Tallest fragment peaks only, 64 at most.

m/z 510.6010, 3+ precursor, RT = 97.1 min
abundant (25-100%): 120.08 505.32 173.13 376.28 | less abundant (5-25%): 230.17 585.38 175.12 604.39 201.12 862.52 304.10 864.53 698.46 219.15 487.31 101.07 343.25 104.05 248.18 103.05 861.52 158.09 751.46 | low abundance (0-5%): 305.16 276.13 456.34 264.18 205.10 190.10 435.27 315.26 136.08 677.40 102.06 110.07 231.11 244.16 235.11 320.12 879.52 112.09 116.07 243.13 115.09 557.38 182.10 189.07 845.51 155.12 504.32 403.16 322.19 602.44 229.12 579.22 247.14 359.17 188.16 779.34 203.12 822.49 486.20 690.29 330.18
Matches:
  TVMGDFGAFVEK(tmt) | 99%
Molecular formula: C67[13C]4H109N14[15N]O20S; Mass error: +0.9 ppm; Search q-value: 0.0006
Peak identities: 102.06: immonium E; 104.05: immonium M; 120.08: immonium F; 173.13: a2; 189.07: int MG; 201.12: b2; 205.10: int FG; 219.15: int FV-CO; 229.12: int VE; 230.17: tag ion; 244.16: y2-H2O++; 247.14: int FV; 276.13: int FGA; 304.10: int MGD; 320.12: int GDF; 376.28: y1; 403.16: int VMGD; 486.20: b5-H2O; 487.31: y2-H2O; 505.32: y2; 604.39: y3; 690.29: b7-H2O; 751.46: y4; 779.34: b8; 822.49: y5; 879.52: y6

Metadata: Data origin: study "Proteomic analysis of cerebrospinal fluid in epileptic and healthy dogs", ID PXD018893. Origin (species): Canis lupus familiaris. Recorded for this sample: material: cerebrospinal fluid. Protease for the digest: trypsin. Instrument | Q Exactive Plus.